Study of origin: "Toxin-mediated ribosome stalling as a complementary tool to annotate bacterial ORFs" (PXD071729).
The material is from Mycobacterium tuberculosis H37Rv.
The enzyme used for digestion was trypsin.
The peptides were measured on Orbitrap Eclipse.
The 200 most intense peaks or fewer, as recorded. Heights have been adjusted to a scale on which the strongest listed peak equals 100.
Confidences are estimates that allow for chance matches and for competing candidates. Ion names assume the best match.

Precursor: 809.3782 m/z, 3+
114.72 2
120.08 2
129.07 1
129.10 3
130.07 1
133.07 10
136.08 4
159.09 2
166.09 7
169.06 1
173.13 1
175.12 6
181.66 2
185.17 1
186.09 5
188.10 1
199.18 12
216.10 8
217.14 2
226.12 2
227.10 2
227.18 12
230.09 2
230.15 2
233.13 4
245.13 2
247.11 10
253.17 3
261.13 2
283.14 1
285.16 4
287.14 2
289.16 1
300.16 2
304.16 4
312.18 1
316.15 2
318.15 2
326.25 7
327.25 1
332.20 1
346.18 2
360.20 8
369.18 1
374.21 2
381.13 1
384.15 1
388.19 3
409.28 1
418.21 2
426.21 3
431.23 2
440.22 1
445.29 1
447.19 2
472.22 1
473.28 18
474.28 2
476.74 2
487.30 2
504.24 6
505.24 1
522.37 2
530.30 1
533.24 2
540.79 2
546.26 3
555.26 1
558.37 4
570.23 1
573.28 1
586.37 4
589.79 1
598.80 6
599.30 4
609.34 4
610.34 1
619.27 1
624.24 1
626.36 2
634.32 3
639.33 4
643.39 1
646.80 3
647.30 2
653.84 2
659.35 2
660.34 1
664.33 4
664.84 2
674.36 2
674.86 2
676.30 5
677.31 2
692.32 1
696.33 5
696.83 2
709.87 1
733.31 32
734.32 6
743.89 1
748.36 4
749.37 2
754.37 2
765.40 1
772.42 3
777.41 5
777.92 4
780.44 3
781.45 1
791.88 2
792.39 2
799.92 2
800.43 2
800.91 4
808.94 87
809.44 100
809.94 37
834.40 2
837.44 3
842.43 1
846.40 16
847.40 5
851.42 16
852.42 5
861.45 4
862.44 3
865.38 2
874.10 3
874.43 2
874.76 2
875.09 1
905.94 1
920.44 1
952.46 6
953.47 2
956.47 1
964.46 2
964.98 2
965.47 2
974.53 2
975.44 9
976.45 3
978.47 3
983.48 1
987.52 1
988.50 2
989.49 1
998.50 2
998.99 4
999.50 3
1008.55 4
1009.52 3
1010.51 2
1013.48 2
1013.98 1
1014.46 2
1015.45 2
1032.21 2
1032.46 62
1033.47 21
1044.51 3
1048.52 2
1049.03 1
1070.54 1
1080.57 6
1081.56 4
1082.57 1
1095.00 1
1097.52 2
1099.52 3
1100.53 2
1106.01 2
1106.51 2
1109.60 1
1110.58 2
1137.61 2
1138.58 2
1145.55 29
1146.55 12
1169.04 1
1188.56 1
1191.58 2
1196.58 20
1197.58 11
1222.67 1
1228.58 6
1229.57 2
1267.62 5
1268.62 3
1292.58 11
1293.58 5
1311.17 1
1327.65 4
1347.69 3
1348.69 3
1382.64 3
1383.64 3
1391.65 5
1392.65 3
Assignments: 120.08: immonium F; 159.09: immonium W; 175.12: y1; 188.10: a2; 216.10: b2; 287.14: b3; 312.18: y2; 384.15: b4-NH3; 426.21: y7^2+; 472.22: b5; 476.74: y8^2+; 589.79: y10-H2O^2+; 598.80: y10^2+; 599.30: y10^2+ M+1; 634.32: y11^2+; 639.33: y5; 748.36: y13^2+; 791.88: y14^2+; 792.39: y14^2+ M+1; 834.40: y7-NH3; 851.42: y7; 852.42: y7 M+1; 920.44: y16^2+; 952.46: y8; 953.47: y8 M+1; 1013.48: y18^2+; 1013.98: y18^2+ M+1; 1099.52: y9; 1100.53: y9 M+1; 1106.01: y20^2+; 1106.51: y20^2+ M+1; 1196.58: y10; 1197.58: y10 M+1; 1267.62: y11; 1268.62: y11 M+1; 1382.64: y12; 1383.64: y12 M+1
Interpretation: TNANADAWSIDAPFTPDQQAHR
Confidence: firm
Alternative assignments: none found
PTMs: none
Precursor mass error: +3.3 ppm
Share of listed intensity explained: 15%
Bond coverage: 16 of 21
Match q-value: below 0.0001
Taxon: Mycobacterium tuberculosis
Precursor neutral mass: 2425.113 Da
Probable second peptide in the scan: LIVM(ox)IGEIGGDAEER [z=2] - 227.18: b2; 304.16: y2; 326.25: b3; 473.28: b4; 504.24: y4; 586.37: b5; 619.27: y5; 643.39: b6; 676.30: y6; 733.31: y7; 846.40: y8; 975.44: y9; 1032.46: y10; 1145.55: y11; 1292.58: y12; 1391.65: y13